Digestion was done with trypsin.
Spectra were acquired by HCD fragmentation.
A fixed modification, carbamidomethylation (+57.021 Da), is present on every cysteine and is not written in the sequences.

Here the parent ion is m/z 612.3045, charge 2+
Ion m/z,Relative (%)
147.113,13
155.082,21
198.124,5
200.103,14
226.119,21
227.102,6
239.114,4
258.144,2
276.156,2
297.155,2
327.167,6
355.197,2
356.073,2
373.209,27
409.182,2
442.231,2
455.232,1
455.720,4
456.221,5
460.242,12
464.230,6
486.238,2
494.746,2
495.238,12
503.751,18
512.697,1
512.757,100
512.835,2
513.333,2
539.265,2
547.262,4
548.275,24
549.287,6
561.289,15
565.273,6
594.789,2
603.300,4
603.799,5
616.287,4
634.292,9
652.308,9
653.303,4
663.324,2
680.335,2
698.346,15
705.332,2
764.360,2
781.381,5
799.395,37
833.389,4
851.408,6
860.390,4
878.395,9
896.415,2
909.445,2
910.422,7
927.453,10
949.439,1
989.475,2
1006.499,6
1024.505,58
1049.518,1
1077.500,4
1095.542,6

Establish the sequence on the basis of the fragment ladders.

The neutral mass is 1222.594 Da for the 2+ precursor at m/z 612.3045.

y fragments, read from the C-terminus, starting with one water and one proton (19.018):
y1 147.113: +128.095 = K
y2 276.156: +129.043 = E
y3 373.209: +97.053 = P
y4 460.242: +87.033 = S
y5 561.289: +101.047 = T
y6 698.346: +137.057 = H
y7 799.395: +101.049 = T
y8 927.453: +128.058 = Q
y9 1024.505: +97.052 = P
y10 1095.542: +71.037 = A
MH+ minus the last y ion: 128.06 = a gap that could be Q, or A + G

Reading the b ions from the N-terminus, with a proton (1.007) as the start:
b? 200.103: +199.096 = a gap that could be A + Q
b? 297.155: +97.052 = P
b? 663.324: +366.169 = residues not identified by this step
b? 851.408: +188.084 = a gap that could be S + T
b? 1077.500: +226.092 = a gap that could be E + P
From the last b ion to the whole peptide (MH+, less water): 128.09 = K

Putting the steps together: <gap 128.06>APQTHTSPEK. This is not a full sequence.

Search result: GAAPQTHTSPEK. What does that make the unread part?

The gap of 128.06 is GA, calculated 128.059.
Its calculated mass is 1222.594 Da, and the precursor gives 1222.594.

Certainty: very strong, 99%
Annotation: y9++ at 512.757; y9 at 1024.505; y7 at 799.395; y3 at 373.209; y10++ at 548.275; internal PQ at 226.119; y9-H2O++ at 503.751; y6 at 698.346; y5 at 561.289; b3 at 200.103; y1 at 147.113; y4 at 460.242; y8 at 927.453; internal PQTHTS at 652.308; y8-NH3 at 910.422; internal PE at 227.102; b9 at 851.408; y8++ at 464.230; internal PQT at 327.167; y9-H2O at 1006.499; y10 at 1095.542; internal PQTHT at 565.273; internal PQ-CO at 198.124; y8-NH3++ M+1 at 456.221; y7-H2O at 781.381; p-H2O++ M+1 at 603.799; p-H2O++ at 603.300; y8-NH3++ at 455.720; internal TH at 239.114; b11 at 1077.500; b9-H2O at 833.389; b7 at 663.324; y6-H2O at 680.335; y2-H2O at 258.144; y2 at 276.156; y10-H2O++ at 539.265; y8-H2O at 909.445; y4-H2O at 442.231; b4 at 297.155; y3-H2O at 355.197